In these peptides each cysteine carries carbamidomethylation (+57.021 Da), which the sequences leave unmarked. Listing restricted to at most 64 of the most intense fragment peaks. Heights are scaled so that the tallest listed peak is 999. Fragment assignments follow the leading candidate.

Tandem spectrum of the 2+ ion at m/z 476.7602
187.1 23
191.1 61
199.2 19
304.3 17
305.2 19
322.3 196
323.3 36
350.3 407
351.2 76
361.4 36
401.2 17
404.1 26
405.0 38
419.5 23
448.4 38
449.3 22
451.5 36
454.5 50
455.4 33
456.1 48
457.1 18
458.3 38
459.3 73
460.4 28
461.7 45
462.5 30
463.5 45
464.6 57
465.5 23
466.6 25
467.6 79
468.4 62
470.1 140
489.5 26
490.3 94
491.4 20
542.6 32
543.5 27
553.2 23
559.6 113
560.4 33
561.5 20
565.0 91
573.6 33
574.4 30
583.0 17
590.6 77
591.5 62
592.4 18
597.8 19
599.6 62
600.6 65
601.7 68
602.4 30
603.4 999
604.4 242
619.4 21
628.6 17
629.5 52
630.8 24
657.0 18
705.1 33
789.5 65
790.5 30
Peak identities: 361.4 y3 +TIK, 490.3 y4 +E, 603.4 y5 +L, 789.5 y6 +W, 350.3 b2 +YW, 322.3 a2, 351.2 b2 isotope, 491.4 y4 isotope, 604.4 y5 isotope, 790.5 y6 isotope
Ranking:
1. YWLETIK (confidence 0.90)
Precursor error: -0.8 ppm
Matched intensity: 50%
Bonds covered: 4 of 6
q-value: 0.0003
Neutral mass: 951.506 Da
Order not fixed by the main ion series: T5-K7

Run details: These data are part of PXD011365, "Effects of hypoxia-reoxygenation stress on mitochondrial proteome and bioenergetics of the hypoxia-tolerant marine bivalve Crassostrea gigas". Sample origin: Magallana gigas. Conditions of this sample: material: gill mitochondria; extract: phosphoprotein-enriched mitochondrial proteins. The sample was digested using trypsin. Low-resolution MS/MS; allow 0.5 m/z on fragment masses.